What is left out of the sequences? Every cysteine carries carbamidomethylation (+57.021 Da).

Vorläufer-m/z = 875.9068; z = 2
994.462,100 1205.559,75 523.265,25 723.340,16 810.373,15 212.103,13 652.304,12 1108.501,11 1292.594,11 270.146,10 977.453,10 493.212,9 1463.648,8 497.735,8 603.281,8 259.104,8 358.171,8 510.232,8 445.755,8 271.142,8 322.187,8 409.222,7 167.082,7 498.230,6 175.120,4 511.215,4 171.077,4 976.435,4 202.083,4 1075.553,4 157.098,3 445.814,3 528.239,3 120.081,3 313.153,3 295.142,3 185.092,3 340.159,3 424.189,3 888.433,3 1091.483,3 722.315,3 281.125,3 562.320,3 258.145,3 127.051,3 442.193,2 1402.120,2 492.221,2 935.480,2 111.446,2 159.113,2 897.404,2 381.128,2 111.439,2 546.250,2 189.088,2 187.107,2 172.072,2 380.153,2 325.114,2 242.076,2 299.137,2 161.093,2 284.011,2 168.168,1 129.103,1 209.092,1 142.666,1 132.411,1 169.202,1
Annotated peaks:
  175.120 y(1) +R
  322.187 y(2) +F
  409.222 y(3) +S
  523.265 y(4) +N
  652.304 y(5) +E
  723.340 y(6) +A
  810.373 y(7) +S
  897.404 y(8) +S
  994.462 y(9) +P
  497.735 y(9)++
  1108.501 y(10) +N
  1205.559 y(11) +P
  603.281 y(11)++
  1292.594 y(12) +S
  1463.648 y(14) +GN
  189.088 b(2) +TS
  546.250 b(6)
  976.435 y(9)-H2O
  1091.483 y(10)-NH3
  171.077 b(2)-H2O
  270.146 b(3)-H2O
  442.193 b(5)-NH3
  528.239 b(6)-H2O
  161.093 a(2)
  129.103 internal VG-CO
  157.098 internal VG
  159.113 internal SV-CO
  167.082 internal SP-H2O
  172.072 internal GN
  185.092 internal SP
  187.107 internal SV
  202.083 internal NS
  212.103 internal PN
  259.104 internal GNS
  271.142 internal VGN
  281.125 internal NSP-H2O
  299.137 internal NSP
  358.171 internal SVGN
  120.081 Imm-F
Likeliest peptide: TSVGNSPNPSSAENSFR
Match probability: 99%
Competing matches: none in contention
Modifications: none
Elemental formula: C71H111N23O29
Monoisotopic mass: 1749.7918 Da
Mass error: +4.1 ppm
Explained intensity: 80%
Bond coverage: 14 of 16
Order taken from the database: T1-S2, G4-N5

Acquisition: The sample is from Homo sapiens. Precursor fragmentation: HCD.